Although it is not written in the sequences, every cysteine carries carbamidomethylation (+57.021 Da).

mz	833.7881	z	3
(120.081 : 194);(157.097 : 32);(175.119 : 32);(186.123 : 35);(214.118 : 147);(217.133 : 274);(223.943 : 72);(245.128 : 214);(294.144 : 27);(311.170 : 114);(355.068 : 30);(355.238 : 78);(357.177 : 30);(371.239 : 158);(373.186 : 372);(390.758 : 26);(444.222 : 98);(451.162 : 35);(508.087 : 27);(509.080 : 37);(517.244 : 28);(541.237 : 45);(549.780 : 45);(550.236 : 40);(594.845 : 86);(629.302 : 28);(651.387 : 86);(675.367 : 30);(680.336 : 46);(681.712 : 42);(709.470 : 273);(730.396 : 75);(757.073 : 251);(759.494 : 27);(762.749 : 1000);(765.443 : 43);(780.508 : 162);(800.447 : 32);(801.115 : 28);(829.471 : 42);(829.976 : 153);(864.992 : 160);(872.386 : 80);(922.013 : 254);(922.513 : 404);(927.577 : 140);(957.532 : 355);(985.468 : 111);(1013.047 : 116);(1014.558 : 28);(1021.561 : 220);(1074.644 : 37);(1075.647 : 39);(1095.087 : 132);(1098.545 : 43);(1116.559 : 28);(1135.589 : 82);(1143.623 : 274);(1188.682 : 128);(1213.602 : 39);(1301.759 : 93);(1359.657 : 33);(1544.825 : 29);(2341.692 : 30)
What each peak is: y1 +R (175.119), y3 +PV (371.239), y3^2 (186.123), y6 +PLK (709.470), y6^2 (355.238), y7 +A (780.508), y7^2 (390.758), y8 +F (927.577), y9 +F (1074.644), y10 +N (1188.682), y10^2 (594.845), y11 +I (1301.759), y11^2 (651.387), y13^2 +DI (765.443), y14^2 +Q (829.471), y15^2 +A (864.992), y16^2 +N (922.013), y17^2 +A (957.532), y18^2 +Q (1021.561), y19^2 +F (1095.087), y19^3 (730.396), y20^2 +P (1143.623), y20^3 (762.749), y21^3 +L (800.447), b2 +[Carbamyl]-GL (214.118), b3 +P (311.170), y18-NH3^2 (1013.047), int(PF-CO) (217.133), int(PF) (245.128), int(QDI) (357.177), int(PFQ) (373.186), int(PFQA) (444.222), int(PFQANA) (629.302), imm. F (120.081), y16^2+i (922.513), y9+i (1075.647)
Best candidate: [Carbamyl]-GLPFQANAQDIINFFAPLKPVR (firm, 99%)
Formula: C117H179N31O30
Mass error: -0.4 ppm
Matched intensity: 80%
Bonds covered: 17 of 21
Source protein: G-rich sequence factor 1 (GRSF1, Q12849)
Position in protein: 407-428

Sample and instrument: The sample was prepared from Homo sapiens. The sample: material: cells; strain: 143B.TK- and its rho0 derivative (mixed); method: SILAC labelling, Q Exactive; silac mix: rho0 cells versus parental 143B.TK- cells; fraction: pH 4. Digestion protease: trypsin. The data were collected using HCD fragmentation.